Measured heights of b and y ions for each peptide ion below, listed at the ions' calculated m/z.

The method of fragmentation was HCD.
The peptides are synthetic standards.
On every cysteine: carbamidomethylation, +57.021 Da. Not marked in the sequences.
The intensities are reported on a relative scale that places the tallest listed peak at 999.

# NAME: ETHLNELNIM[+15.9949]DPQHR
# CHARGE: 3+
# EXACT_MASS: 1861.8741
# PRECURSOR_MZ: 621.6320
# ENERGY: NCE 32
Ion m/z       norm. int.    ion
=========================================
175.119       130           y1
231.098       10            b2
269.148       290           y4^2
312.178       100           y2
326.662       40            y5^2
362.667       20            b6^2
368.156       120           b3
400.179       60            y6^2
419.209       20            b7^2
440.236       60            y3
456.721       90            y7^2
476.230       40            b8^2
481.241       80            b4
513.743       30            y8^2
537.289       999           y4
570.285       20            y9^2
595.283       80            b5
652.316       260           y5
691.828       40            y11^2
724.326       230           b6
748.370       40            y12^2
799.352       270           y6
816.899       10            y13^2
837.410       110           b7
912.436       70            y7
951.453       180           b8
1026.479      60            y8
1064.537      30            b9

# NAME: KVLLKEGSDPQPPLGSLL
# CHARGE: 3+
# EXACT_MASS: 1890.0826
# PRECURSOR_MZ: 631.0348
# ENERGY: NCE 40
Ion m/z       norm. int.    ion
=========================================
132.102       792           y1
228.171       183           b2
245.186       439           y2
341.255       219           b3
454.339       292           b4
485.782       439           b9^2
534.308       146           b10^2
582.434       171           b5
598.338       999           b11^2
646.864       256           b12^2
695.390       61            b13^2
696.429       244           y7
711.476       61            b6
768.498       37            b7
970.557       500           b9
1067.609      146           b10
1195.668      500           b11

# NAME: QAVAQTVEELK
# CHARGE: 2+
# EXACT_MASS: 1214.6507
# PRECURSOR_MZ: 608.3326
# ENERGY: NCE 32
Ion m/z       norm. int.    ion
=========================================
147.113       280           y1
200.103       649           b2
260.197       370           y2
299.171       420           b3
370.208       80            b4
389.239       140           y3
423.732       30            y7^2
508.785       20            y9^2
518.282       300           y4
544.303       20            y10^2
617.350       280           y5
698.383       10            b7
718.398       789           y6
827.426       10            b8
846.457       420           y7
917.494       999           y8
1016.562      599           y9
1069.552      10            b10
1087.599      120           y10

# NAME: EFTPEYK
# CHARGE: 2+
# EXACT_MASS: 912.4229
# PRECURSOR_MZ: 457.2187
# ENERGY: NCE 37
Ion m/z       norm. int.    ion
=========================================
147.113       340           y1
268.639       220           y4^2
277.118       50            b2
310.176       999           y2
439.219       170           y3
536.271       579           y4
637.319       100           y5

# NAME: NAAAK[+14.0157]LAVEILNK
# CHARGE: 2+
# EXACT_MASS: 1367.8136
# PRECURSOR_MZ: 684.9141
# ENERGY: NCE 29
Ion m/z       norm. int.    ion
=========================================
147.113       290           y1
186.087       100           b2
257.124       120           b3
261.156       739           y2
374.240       140           y3
487.324       120           y4
583.356       350           b6
592.374       150           y11^2
753.462       280           b8
882.504       999           b9
899.556       120           y8
995.588       739           b10
1041.667      100           y9
1108.672      549           b11
1222.715      130           b12

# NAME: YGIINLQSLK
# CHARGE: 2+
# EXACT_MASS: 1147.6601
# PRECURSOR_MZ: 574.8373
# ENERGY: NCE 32
Ion m/z       norm. int.    ion
=========================================
147.113       200           y1
221.092       390           b2
260.197       80            y2
334.176       360           b3
347.229       220           y3
475.287       140           y4
588.372       170           y5
702.414       879           y6
815.499       999           y7
928.583       170           y8
985.604       480           y9

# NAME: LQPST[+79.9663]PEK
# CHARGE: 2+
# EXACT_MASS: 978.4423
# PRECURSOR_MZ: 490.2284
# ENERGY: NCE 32
Ion m/z       norm. int.    ion
=========================================
147.113       80            y1
242.150       440           b2
276.155       20            y2
369.657       140           y6^2
373.208       410           y3
554.222       10            y4
641.254       30            y5
738.307       999           y6

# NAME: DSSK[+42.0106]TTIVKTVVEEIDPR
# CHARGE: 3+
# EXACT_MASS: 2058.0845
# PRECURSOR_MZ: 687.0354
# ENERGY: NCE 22
Ion m/z       norm. int.    ion
=========================================
203.066       30            b2
272.172       999           y2
387.199       60            y3
429.222       120           y7^2
460.204       30            b4
500.283       90            y4
552.301       140           b10^2
561.251       60            b5
593.327       260           y10^2
601.835       120           b11^2
629.325       160           y5
642.862       100           y11^2
651.369       90            b12^2
699.404       50            y12^2
715.891       80            b13^2
749.927       140           y13^2
758.368       340           y6
780.412       130           b14^2
800.451       280           y14^2
836.954       30            b15^2
857.436       619           y7
874.452       70            b8
885.504       90            y15^2
894.467       150           b16^2
929.020       110           y16^2
1103.594      60            b10
1202.663      110           b11

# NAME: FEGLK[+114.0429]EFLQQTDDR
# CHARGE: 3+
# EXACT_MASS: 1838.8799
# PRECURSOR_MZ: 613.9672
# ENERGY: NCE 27
Ion m/z       norm. int.    ion
=========================================
175.119       160           y1
277.118       789           b2
290.146       330           y2
317.643       30            y5^2
334.140       270           b3
381.672       110           y6^2
405.173       170           y3
438.215       80            y7^2
447.224       60            b4
483.240       60            b7^2
506.221       619           y4
511.749       40            y8^2
539.782       60            b8^2
603.811       50            b9^2
634.279       999           y5
667.841       30            b10^2
689.362       250           b5
697.339       709           y10^2
753.881       120           y11^2
762.338       909           y6
782.392       919           y12^2
818.404       180           b6
846.913       160           y13^2
875.422       330           y7
965.473       370           b7
1022.490      270           y8
1078.557      180           b8
1151.533      300           y9
1206.615      50            b9

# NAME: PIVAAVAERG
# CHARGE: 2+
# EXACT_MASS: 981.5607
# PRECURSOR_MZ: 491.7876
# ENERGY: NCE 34
Ion m/z       norm. int.    ion
=========================================
211.144       569           b2
232.140       60            y2
310.213       140           b3
361.183       20            y3
381.250       50            b4
432.220       90            y4
452.287       30            b5
531.289       140           y5
602.326       270           y6
673.363       619           y7
772.431       999           y8
885.515       170           y9

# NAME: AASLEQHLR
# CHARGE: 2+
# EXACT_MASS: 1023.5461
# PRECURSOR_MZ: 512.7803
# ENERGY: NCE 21
Ion m/z       norm. int.    ion
=========================================
143.081       160           b2
175.119       130           y1
230.114       110           b3
288.203       130           y2
341.685       20            y5^2
343.198       50            b4
398.227       130           y6^2
425.262       140           y3
441.743       999           y7^2
472.240       60            b5
477.262       280           y8^2
553.320       240           y4
600.299       30            b6
682.363       380           y5
737.358       70            b7
795.447       100           y6
850.442       90            b8
882.479       270           y7

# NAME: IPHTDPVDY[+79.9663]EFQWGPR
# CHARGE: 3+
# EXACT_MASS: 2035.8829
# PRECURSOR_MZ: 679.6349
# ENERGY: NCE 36
Ion m/z       norm. int.    ion
=========================================
165.100       30            y3^2
175.119       210           y1
211.144       100           b2
258.140       120           y4^2
272.172       250           y2
329.193       699           y3
348.203       50            b3
515.273       999           y4
559.731       40            b9^2
564.278       380           b5
643.331       519           y5
661.330       170           b6
760.399       170           b7
790.399       579           y6
875.426       310           b8
919.442       190           y7
1118.455      100           b9
1162.472      50            y8
1247.498      240           b10
1277.499      150           y9

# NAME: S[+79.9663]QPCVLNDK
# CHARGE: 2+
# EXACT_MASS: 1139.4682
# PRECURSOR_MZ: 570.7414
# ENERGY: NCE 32
Ion m/z       norm. int.    ion
=========================================
147.113       60            y1
262.140       50            y2
296.064       40            b2
374.687       10            y6^2
376.183       110           y3
423.213       679           y7^2
489.267       140           y4
588.335       130           y5
748.366       240           y6
845.419       999           y7